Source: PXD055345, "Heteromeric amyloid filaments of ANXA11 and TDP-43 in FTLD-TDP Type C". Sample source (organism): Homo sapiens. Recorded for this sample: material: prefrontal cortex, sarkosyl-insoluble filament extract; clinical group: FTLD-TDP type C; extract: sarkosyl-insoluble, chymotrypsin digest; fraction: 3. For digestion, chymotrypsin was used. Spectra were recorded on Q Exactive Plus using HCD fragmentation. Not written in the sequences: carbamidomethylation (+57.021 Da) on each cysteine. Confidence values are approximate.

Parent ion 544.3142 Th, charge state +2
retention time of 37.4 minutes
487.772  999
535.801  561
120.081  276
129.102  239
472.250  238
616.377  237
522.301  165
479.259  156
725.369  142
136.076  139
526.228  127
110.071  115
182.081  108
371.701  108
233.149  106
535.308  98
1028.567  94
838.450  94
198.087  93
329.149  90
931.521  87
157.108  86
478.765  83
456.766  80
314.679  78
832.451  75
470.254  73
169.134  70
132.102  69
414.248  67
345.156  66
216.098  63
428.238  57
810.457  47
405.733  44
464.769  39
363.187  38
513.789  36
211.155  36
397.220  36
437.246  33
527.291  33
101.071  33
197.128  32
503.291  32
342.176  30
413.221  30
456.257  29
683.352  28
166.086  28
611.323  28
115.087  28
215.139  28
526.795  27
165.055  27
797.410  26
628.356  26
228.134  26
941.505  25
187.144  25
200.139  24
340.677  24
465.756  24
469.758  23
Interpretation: RVTDRNITL (confident)
Calculated mass: 1086.6146 Da
Precursor mass error: -0.7 ppm
Termini: one end was not made by the enzyme
Order taken from the database: T3-D4
Fragment ions:
y1	132.102
y2	233.149
y5	616.377
y7	832.451
y8	931.521
b4	472.250
b5	628.356
b5^2	314.679
b6^2	371.701
b8^2	478.765
y2-H2O	215.139
b5-NH3	611.323
b6-NH3	725.369
b6-NH3^2	363.187
b7-NH3	838.450
b8-H2O^2	469.758
b8-NH3^2	470.254
p-H2O^2	535.308
p-NH3^2	535.801